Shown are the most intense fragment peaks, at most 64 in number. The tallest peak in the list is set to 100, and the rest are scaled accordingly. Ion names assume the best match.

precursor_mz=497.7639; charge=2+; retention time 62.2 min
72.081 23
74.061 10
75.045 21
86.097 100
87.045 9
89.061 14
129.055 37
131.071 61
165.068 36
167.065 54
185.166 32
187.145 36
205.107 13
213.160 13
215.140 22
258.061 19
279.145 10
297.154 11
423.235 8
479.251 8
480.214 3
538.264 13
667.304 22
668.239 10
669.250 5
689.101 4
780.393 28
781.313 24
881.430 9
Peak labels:
T immonium 74.06
L/I immonium 86.10
a2 187.15
b2 215.14
y3 423.24
y4 538.26
y5 667.30
y6 780.39
y7 881.43
Interpretation: LTLEDFTR
Estimated confidence: 99%
Modifications: none | Molecular formula: C44H71N11O15 | Theoretical neutral mass: 993.5131 Da | Error: +0.1 ppm | Share of listed intensity explained: 38% | Backbone bonds with an ion: 5 of 7 | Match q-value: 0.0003 | Neutral mass: 993.513 Da

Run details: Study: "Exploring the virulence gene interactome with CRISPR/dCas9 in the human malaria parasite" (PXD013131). Species of origin: Plasmodium falciparum 3D7. Protease used: trypsin. The mass spectrometer used was Q Exactive HF-X, with HCD as the fragmentation method.